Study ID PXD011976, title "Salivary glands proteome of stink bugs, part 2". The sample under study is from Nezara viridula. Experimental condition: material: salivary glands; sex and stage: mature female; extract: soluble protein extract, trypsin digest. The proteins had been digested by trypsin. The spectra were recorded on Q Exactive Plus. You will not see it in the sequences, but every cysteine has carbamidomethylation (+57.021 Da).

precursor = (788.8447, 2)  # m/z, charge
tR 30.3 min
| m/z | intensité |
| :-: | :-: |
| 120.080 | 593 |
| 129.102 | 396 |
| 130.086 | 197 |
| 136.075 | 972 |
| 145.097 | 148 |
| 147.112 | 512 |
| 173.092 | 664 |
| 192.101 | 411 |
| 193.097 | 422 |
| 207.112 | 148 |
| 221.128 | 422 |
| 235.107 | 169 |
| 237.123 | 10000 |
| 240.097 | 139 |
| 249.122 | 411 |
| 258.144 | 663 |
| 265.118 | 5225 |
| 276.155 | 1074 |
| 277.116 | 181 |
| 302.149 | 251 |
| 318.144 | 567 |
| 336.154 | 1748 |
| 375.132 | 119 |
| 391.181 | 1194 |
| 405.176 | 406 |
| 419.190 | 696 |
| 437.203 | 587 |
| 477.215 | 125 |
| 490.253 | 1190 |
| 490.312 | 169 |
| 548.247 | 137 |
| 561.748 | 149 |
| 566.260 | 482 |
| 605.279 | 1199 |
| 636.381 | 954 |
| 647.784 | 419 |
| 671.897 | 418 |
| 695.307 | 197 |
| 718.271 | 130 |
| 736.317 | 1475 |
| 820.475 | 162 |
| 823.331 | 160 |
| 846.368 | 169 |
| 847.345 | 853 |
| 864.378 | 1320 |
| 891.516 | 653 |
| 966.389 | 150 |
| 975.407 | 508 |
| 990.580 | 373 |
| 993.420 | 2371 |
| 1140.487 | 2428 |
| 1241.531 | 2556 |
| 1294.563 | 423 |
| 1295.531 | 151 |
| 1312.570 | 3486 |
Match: TYATFEQMDVDEK
How sure: secure
Modified residues: none; Calculated mass: 1575.6763 Da; Intensity explained: 91%; Bonds covered: 11 of 12; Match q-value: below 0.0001; Species: Nezara viridula; Observed mass: 1575.675 Da
Marked peaks:
237.12,a2
265.12,b2
1312.57,y11
1241.53,y10
1140.49,y9
993.42,y8
336.15,b3
736.32,y6
864.38,y7
605.28,y5
391.18,y3
490.25,y4
276.16,y2
136.08,imm(Y)
847.35,y7-NH3
419.19,b4-H2O
173.09,int AT
258.14,y2-H2O
120.08,imm(F)
437.20,b4
318.14,b3-H2O
147.11,y1
975.41,y8-H2O
566.26,b5-H2O
1294.56,y11-H2O
221.13,int TF-CO
647.78,y11-H2O^2+
249.12,int TF
405.18,int FEQ
129.10,y1-H2O
130.09,y1-NH3
695.31,b6-H2O
277.12,int FE
235.11,int YA
846.37,y7-H2O
1295.53,y11-NH3
561.75,y9-H2O^2+
207.11,int YA-CO
145.10,int AT-CO
375.13,int QMD